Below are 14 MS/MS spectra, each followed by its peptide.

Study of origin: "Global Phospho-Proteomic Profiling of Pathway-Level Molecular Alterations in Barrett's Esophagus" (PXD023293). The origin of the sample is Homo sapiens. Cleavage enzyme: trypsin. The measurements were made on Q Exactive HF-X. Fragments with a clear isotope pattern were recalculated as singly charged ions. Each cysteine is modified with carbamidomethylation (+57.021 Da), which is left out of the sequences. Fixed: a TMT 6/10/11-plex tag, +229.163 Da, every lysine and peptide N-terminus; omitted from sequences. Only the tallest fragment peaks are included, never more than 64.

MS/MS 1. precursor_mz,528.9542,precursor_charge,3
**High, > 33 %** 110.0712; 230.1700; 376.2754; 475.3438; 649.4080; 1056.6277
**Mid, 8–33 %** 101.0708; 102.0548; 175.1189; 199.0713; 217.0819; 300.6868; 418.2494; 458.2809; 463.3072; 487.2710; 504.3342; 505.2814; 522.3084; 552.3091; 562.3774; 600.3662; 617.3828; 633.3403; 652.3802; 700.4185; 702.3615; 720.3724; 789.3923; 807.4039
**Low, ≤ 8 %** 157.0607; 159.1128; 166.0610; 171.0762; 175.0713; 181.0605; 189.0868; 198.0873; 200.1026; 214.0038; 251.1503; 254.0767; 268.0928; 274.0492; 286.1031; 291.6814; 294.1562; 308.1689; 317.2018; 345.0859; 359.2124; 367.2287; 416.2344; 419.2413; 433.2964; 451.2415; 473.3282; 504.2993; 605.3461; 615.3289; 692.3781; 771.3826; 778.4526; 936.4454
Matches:
#1 STSQSSESSVK (prob. 99%)
Mods: only the fixed ones; Share of listed intensity explained: 56%; Cleavages seen: 10 of 10; Protein's organism: Homo sapiens; Residues the ladder does not order: none
Fragment annotation:
imm(Q)	101.0708
imm(E)	102.0548
internal SS-18	157.0607
internal TS-18	171.0762
internal SS	175.0713
internal TS	189.0868
internal SE-18	199.0713
internal SE	217.0819
intact tag	230.1700
b_1	317.2018
y_1	376.2754
b_2	418.2494
y_2	475.3438
b_3-18	487.2710
b_3	505.2814
y_3	562.3774
a_4	605.3461
b_4-18	615.3289
b_4	633.3403
y_4	649.4080
a_5	692.3781
b_5-18	702.3615
b_5	720.3724
y_5	778.4526
b_6-18	789.3923
b_6	807.4039
b_7	936.4454

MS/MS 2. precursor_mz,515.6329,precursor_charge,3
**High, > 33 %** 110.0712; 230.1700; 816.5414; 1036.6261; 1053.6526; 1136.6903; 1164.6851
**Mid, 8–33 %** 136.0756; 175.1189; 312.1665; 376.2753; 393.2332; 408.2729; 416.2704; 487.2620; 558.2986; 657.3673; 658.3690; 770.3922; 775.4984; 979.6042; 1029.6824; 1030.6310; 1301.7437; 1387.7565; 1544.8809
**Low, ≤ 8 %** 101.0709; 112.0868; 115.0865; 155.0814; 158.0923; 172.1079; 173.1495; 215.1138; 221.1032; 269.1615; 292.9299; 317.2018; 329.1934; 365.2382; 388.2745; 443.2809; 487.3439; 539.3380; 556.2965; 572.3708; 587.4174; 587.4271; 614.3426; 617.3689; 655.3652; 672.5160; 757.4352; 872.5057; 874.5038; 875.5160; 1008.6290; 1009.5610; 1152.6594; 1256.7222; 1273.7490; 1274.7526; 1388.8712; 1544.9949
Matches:
#1 YYVDSVKGR (prob. 90%)
Mods: only the fixed ones; Share of listed intensity explained: 20%; Cleavages seen: 5 of 8; Protein's organism: Homo sapiens; Residues the ladder does not order: S5-G8
Fragment annotation:
imm(R-17)	112.0868
imm(Y)	136.0756
y_1-17	158.0923
y_1	175.1189
y_2-17	215.1138
intact tag	230.1700
a_1	365.2382
b_1	393.2332
b_2	556.2965
y_3-17	572.3708
b_3	655.3652
b_4	770.3922
y_5	775.4984
y_8	1152.6594
prec	1544.8809

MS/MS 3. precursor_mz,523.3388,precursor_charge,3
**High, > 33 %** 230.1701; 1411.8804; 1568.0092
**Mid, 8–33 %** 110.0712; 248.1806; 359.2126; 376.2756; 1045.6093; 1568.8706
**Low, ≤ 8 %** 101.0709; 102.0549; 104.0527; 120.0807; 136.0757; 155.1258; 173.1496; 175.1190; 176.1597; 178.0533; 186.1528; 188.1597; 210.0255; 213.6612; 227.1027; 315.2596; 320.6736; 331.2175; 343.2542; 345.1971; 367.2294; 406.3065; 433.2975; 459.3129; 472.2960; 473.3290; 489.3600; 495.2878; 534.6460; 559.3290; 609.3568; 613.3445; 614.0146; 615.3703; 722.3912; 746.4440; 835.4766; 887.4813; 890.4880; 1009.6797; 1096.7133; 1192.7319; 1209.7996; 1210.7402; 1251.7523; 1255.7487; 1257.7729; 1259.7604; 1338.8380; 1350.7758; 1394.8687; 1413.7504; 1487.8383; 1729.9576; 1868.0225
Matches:
#1 EISYLKK (prob. 90%)
Mods: only the fixed ones; Share of listed intensity explained: 43%; Cleavages seen: 6 of 6; Protein's organism: Homo sapiens; Residues the ladder does not order: none
Fragment annotation:
imm(E)	102.0549
imm(Y)	136.0757
intact tag	230.1701
a_1	331.2175
b_1	359.2126
y_1	376.2756
b_2	472.2960
b_3	559.3290
b_4	722.3912
b_5	835.4766
y_4	1009.6797
y_5	1096.7133
b_6	1192.7319
y_6	1209.7996
prec	1568.0092

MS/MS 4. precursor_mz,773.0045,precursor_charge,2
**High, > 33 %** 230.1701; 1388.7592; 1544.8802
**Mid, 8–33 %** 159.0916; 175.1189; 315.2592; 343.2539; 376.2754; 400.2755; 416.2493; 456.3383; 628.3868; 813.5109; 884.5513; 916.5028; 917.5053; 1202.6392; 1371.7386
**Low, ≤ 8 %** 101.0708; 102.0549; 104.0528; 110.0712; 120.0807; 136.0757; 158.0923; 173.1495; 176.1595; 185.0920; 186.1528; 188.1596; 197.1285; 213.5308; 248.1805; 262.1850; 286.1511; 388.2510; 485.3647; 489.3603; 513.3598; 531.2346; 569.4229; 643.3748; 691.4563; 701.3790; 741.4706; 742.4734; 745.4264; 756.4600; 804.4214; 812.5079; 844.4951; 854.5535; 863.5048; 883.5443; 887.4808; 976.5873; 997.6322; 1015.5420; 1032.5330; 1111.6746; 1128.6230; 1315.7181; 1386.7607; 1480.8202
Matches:
#1 IIILGDTTLK (prob. 90%)
Mods: only the fixed ones; Share of listed intensity explained: 26%; Cleavages seen: 7 of 9; Protein's organism: Homo sapiens; Residues the ladder does not order: G5-D6
Fragment annotation:
intact tag	230.1701
a_1	315.2592
b_1	343.2539
y_1	376.2754
b_2	456.3383
y_2	489.3603
b_3	569.4229
y_4	691.4563
b_6	854.5535
y_6	863.5048
y_7	976.5873

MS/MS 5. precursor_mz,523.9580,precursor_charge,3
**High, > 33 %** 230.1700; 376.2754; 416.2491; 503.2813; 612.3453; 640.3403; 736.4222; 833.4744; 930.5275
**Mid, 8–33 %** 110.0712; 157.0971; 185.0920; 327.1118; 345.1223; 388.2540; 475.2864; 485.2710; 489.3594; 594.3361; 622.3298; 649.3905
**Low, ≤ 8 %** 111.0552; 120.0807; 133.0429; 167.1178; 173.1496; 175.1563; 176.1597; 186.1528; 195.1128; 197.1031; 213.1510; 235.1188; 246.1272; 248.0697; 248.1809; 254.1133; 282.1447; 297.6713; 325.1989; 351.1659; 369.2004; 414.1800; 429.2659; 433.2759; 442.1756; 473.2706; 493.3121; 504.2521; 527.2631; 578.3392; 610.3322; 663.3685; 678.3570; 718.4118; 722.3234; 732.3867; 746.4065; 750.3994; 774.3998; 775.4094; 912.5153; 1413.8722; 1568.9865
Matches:
#1 WSHPPSCIK (prob. 99%)
Mods: only the fixed ones; Share of listed intensity explained: 87%; Cleavages seen: 8 of 8; Protein's organism: Homo sapiens; Residues the ladder does not order: none
Fragment annotation:
imm(H)	110.0712
imm(C(cam))	133.0429
internal PS-28	157.0971
internal PP-28	167.1178
internal PS	185.0920
internal PP	195.1128
intact tag	230.1700
internal HP	235.1188
internal SC	248.0697
internal PPS	282.1447
y_3^2	325.1989
internal PSC-18	327.1118
internal PSC	345.1223
b_4^2	369.2004
y_1	376.2754
a_1	388.2540
b_1	416.2491
internal PPSC	442.1756
a_2	475.2864
b_2-18	485.2710
y_2	489.3594
b_2	503.2813
a_3	612.3453
b_3-18	622.3298
b_3	640.3403
y_3	649.3905
y_4-18	718.4118
y_4	736.4222
y_5	833.4744
y_6-18	912.5153
y_6	930.5275

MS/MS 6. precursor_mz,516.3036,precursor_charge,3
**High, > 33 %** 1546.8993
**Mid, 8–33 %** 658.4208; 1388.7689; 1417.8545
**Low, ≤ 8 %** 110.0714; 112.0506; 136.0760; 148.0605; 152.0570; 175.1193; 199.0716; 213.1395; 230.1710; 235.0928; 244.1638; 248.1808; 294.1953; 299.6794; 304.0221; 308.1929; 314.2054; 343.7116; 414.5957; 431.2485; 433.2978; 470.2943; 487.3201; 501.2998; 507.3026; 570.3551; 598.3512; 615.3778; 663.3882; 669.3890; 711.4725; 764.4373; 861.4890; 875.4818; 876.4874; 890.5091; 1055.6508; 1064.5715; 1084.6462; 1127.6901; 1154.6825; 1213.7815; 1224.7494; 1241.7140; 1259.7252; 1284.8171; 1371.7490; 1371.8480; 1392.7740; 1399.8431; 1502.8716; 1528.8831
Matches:
#1 RTQAPTKASE (prob. 99%)
Mods: only the fixed ones; Share of listed intensity explained: 56%; Cleavages seen: 7 of 9; Protein's organism: Homo sapiens; Residues the ladder does not order: R1-T2, K7-A8
Fragment annotation:
y_1	148.0605
intact tag	230.1710
y_2	235.0928
b_2^2	244.1638
b_3-17^2	299.6794
b_3^2	308.1929
b_4^2	343.7116
y_6^2	431.2485
b_2-17	470.2943
b_2	487.3201
b_3-17	598.3512
b_3	615.3778
y_4	663.3882
b_4-17	669.3890
y_5	764.4373
y_6	861.4890
b_7-17	1224.7494
a_9	1371.8480
b_9	1399.8431
prec	1546.8993

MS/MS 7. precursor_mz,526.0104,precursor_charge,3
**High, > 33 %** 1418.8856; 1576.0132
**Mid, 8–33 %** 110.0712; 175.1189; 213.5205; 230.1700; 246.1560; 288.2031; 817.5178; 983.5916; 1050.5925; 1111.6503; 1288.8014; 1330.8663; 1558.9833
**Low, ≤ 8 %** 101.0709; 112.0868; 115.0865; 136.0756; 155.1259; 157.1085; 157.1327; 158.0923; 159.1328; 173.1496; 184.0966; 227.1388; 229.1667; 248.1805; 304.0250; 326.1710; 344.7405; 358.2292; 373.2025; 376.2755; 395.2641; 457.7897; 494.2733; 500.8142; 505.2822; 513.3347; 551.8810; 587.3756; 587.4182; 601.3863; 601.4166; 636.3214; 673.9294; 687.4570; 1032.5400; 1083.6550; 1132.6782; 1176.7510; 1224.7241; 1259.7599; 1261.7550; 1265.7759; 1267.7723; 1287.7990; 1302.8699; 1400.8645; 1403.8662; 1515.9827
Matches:
#1 KKASVEAR (prob. 90%)
Mods: only the fixed ones; Share of listed intensity explained: 40%; Cleavages seen: 4 of 7; Protein's organism: Homo sapiens; Residues the ladder does not order: K1-S4
Fragment annotation:
imm(R-17)	112.0868
y_1-18	157.1085
y_1-17	158.0923
y_1	175.1189
intact tag	230.1700
y_2	246.1560
b_4^2	551.8810
b_5^2	601.4166
a_6	1302.8699
b_6	1330.8663
prec	1576.0132

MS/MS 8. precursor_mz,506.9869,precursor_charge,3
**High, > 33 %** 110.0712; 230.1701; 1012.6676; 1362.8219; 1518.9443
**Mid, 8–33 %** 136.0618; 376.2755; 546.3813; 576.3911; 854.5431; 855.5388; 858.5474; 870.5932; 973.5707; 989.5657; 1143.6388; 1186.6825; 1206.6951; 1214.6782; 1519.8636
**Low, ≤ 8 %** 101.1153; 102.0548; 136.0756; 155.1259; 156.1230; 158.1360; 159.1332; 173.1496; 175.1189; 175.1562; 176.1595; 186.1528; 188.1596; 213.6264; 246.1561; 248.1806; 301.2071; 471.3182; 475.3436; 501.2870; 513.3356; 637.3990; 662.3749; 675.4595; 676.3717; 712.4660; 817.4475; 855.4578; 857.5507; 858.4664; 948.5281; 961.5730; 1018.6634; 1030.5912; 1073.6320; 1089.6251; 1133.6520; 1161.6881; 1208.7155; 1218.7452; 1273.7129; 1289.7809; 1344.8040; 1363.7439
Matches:
#1 AAEKDGIK (prob. 90%)
Mods: only the fixed ones; Share of listed intensity explained: 31%; Cleavages seen: 6 of 7; Protein's organism: Homo sapiens; Residues the ladder does not order: A2-E3
Fragment annotation:
imm(E)	102.0548
intact tag	230.1701
b_1	301.2071
y_1	376.2755
b_3	501.2870
y_3	546.3813
b_4	858.5474
b_5	973.5707
y_5	1018.6634
b_6	1030.5912
y_7	1218.7452
prec	1518.9443

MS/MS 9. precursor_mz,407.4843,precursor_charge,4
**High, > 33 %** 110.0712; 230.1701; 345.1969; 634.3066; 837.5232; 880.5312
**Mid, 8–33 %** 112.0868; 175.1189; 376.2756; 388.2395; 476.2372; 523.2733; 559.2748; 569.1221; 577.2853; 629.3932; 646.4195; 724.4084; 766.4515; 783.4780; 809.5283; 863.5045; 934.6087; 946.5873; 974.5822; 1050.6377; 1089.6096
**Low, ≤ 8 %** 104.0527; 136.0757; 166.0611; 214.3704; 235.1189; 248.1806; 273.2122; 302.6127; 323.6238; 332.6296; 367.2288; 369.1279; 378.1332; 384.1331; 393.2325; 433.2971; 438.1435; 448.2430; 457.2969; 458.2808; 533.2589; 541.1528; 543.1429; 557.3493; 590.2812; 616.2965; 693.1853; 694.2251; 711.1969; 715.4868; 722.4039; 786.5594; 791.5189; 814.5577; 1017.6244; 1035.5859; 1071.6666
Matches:
#1 DMTGLPHNRK (prob. 99%)
Mods: only the fixed ones; Share of listed intensity explained: 54%; Cleavages seen: 8 of 9; Protein's organism: Homo sapiens; Residues the ladder does not order: N8-R9
Fragment annotation:
imm(M)	104.0527
imm(H)	110.0712
imm(R-17)	112.0868
intact tag	230.1701
internal PH	235.1189
b_1	345.1969
y_1	376.2756
a_2	448.2430
b_2	476.2372
b_3-18	559.2748
b_3	577.2853
b_4-18	616.2965
y_3-17	629.3932
b_4	634.3066
y_3	646.4195
y_4-17	766.4515
y_4	783.4780
y_5-17	863.5045
y_5	880.5312
y_7	1050.6377

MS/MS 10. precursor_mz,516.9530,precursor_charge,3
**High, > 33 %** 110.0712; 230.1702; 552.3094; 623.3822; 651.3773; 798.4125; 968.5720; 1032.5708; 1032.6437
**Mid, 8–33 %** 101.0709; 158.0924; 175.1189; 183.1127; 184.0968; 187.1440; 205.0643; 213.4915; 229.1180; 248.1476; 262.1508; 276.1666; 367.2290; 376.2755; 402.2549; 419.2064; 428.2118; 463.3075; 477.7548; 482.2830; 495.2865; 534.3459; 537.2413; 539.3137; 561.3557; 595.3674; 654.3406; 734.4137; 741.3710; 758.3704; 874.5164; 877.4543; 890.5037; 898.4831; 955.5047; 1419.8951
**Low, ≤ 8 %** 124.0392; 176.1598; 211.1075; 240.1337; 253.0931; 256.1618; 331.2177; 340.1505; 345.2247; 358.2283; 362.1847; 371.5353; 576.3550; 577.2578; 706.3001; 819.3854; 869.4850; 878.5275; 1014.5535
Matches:
#1 TAHDSNVLHVAR (prob. 99%)
Mods: only the fixed ones; Share of listed intensity explained: 23%; Cleavages seen: 10 of 11; Protein's organism: Homo sapiens; Residues the ladder does not order: V10-A11
Fragment annotation:
imm(H)	110.0712
y_1-17	158.0924
y_1	175.1189
intact tag	230.1702
b_1	331.2177
y_3	345.2247
b_5-18^2	362.1847
b_2	402.2549
b_6-18^2	419.2064
b_6^2	428.2118
y_4	482.2830
b_3	539.3137
y_5	595.3674
b_4	654.3406
b_5	741.3710

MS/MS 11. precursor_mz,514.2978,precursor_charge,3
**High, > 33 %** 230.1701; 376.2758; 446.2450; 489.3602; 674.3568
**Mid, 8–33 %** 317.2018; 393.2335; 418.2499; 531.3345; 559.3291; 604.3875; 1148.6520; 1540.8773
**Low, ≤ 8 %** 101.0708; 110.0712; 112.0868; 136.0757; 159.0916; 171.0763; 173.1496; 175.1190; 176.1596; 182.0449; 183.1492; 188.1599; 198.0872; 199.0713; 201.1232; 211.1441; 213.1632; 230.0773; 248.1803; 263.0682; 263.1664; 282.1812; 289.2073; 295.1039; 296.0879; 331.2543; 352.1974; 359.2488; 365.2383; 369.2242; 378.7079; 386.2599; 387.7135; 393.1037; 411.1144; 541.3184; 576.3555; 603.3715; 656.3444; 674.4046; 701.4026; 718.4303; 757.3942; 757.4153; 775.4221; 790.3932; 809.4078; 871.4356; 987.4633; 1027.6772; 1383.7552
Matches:
#1 YPLAAAAERPPR (prob. 90%)
Mods: only the fixed ones; Share of listed intensity explained: 18%; Cleavages seen: 6 of 11; Protein's organism: Homo sapiens; Residues the ladder does not order: P2-L3, A5-E8
Fragment annotation:
imm(R-17)	112.0868
imm(Y)	136.0757
y_1	175.1190
intact tag	230.1701
y_4^2	263.1664
y_3-17	352.1974
a_1	365.2383
y_3	369.2242
b_1	393.2335
b_3	603.3715
b_4	674.4046
y_11	1148.6520
prec	1540.8773

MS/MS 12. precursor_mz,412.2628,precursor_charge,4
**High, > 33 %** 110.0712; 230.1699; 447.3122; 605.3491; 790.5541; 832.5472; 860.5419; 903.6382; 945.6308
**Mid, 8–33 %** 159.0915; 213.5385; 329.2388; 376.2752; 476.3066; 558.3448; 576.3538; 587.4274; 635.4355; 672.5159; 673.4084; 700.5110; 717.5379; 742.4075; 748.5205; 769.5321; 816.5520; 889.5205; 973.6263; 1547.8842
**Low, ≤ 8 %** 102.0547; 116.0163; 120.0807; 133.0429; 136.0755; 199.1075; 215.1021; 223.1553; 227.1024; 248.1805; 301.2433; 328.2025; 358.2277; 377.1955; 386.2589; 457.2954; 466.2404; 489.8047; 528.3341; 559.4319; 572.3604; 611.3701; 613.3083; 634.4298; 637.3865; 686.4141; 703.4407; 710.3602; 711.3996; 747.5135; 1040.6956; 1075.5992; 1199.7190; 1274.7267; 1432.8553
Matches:
#1 KICLPEAK (prob. 99%)
Mods: only the fixed ones; Share of listed intensity explained: 49%; Cleavages seen: 7 of 7; Protein's organism: Homo sapiens; Residues the ladder does not order: none
Fragment annotation:
imm(E)	102.0547
imm(C(cam))	133.0429
intact tag	230.1699
y_4-18^2	328.2025
y_1	376.2752
y_2	447.3122
y_3-18	558.3448
a_1	559.4319
y_3	576.3538
b_1	587.4274
a_2	672.5159
y_4	673.4084
b_2	700.5110
a_3	832.5472
b_3	860.5419
a_4	945.6308
b_4	973.6263
b_6	1199.7190

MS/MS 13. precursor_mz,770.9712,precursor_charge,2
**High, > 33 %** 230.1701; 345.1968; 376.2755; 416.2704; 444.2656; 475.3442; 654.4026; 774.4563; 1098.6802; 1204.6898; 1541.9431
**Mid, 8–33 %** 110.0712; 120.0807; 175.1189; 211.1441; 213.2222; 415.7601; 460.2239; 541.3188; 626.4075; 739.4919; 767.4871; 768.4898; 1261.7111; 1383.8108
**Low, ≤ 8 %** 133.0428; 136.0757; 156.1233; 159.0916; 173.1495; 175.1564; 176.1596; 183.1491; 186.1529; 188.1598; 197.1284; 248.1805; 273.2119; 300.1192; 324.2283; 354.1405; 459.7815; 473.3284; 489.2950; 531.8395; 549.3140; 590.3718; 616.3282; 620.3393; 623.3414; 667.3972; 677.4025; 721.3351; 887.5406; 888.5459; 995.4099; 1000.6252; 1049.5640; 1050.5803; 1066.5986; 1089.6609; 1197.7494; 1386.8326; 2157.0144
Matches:
#1 DVPLLPSDVK (prob. 99%)
Mods: only the fixed ones; Share of listed intensity explained: 60%; Cleavages seen: 9 of 9; Protein's organism: Homo sapiens; Residues the ladder does not order: none
Fragment annotation:
internal PL-28	183.1491
internal VP	197.1284
internal PL	211.1441
intact tag	230.1701
internal PSD	300.1192
internal PLL	324.2283
b_1	345.1968
y_1	376.2755
a_2	416.2704
b_2	444.2656
y_2	475.3442
b_3	541.3188
y_3	590.3718
internal PLLPSD	623.3414
a_4	626.4075
b_4	654.4026
y_4	677.4025
a_5	739.4919
b_5	767.4871
y_5	774.4563
y_6	887.5406
y_6 M+1	888.5459
y_7	1000.6252
b_8	1066.5986

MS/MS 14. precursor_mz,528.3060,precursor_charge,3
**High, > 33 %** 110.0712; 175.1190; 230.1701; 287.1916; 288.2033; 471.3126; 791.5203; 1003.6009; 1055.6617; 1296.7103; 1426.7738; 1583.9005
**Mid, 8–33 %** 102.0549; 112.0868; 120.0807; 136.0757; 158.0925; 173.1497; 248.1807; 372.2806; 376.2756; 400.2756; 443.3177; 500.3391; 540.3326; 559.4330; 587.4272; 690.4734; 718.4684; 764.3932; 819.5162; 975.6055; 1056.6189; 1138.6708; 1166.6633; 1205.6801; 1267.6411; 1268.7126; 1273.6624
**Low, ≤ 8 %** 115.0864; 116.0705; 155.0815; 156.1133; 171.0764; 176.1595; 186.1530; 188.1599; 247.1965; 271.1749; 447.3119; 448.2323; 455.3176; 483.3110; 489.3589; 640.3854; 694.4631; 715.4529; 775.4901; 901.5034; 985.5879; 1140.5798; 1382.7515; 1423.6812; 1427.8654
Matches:
#1 KMTPSYEIR (prob. 99%)
Mods: only the fixed ones; Share of listed intensity explained: 40%; Cleavages seen: 7 of 8; Protein's organism: Homo sapiens; Residues the ladder does not order: P4-S5
Fragment annotation:
imm(E)	102.0549
imm(R-17)	112.0868
imm(Y)	136.0757
y_1-17	158.0925
y_1	175.1190
intact tag	230.1701
y_2-17	271.1749
y_2	288.2033
a_1	559.4330
b_1	587.4272
a_2	690.4734
b_2	718.4684
y_6	764.3932
a_3	791.5203
b_3	819.5162
a_5	975.6055
b_5-18	985.5879
b_5	1003.6009
a_6	1138.6708
b_6	1166.6633